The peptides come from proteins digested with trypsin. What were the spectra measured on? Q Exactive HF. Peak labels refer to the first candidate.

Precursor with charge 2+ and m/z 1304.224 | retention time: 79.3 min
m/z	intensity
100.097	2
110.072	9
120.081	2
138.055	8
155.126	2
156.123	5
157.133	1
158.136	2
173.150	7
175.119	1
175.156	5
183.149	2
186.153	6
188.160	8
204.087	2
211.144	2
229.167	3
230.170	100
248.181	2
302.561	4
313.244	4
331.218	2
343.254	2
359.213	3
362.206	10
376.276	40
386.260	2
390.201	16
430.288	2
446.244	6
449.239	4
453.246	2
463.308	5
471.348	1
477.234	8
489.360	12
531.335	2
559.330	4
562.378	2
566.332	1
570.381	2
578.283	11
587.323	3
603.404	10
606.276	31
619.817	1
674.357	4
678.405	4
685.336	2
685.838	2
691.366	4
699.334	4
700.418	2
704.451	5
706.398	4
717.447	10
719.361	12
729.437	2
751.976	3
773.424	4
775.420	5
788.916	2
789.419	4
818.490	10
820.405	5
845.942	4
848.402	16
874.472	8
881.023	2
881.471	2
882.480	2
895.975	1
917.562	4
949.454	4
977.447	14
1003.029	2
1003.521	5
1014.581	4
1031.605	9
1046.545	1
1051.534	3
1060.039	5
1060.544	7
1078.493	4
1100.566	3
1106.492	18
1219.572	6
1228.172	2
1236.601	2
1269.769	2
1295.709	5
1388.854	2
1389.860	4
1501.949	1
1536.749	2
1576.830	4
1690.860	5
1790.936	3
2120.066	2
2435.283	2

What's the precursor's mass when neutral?
2606.433 Da, i.e. (m/z − 1.00728) × 2.

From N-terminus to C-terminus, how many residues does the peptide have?
The peptide has 16 residues.

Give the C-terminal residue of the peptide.
K (lysine).

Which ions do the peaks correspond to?
ion	m/z
y1	376.276
y2	489.360
y3	603.404
y4	717.447
y5	818.490
y6	917.562
y7	1031.605
y8	1388.854
y9	1501.949
b1	390.201
b2	477.234
b3	606.276
b4	719.361
b5	848.402
b6	977.447
b7	1106.492
b8	1219.572
b9	1576.830
b9^2	788.916
b10	1690.860
b10^2	845.942
b13^2	1003.029
b14^2	1060.039
y2-H2O	471.348
y4-NH3	700.418
y7-NH3	1014.581
b14-NH3^2	1051.534
a1	362.206
a2	449.239
a3	578.283
a4	691.366
a5	820.405
a6	949.454
a7	1078.493
precursor-NH3^2	1295.709
internal EELK(tmt)	729.437
intact tag	230.170
b14^2 M+1	1060.544

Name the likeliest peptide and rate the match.
(tmt)-C(cam)SELEEELK(tmt)NVTNNLK(tmt) [99%]

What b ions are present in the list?
b1, b2, b3, b4, b5, b6, b7, b8, b9, b10, b13 and b14.

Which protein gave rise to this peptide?
Tropomyosin alpha-3 chain (Tpm3, P21107), residues 191 to 206.

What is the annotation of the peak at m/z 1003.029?
Ion b13^2 is the peak at m/z 1003.029: the first 13 residues (CSELEEELKNVTN), charge 2+.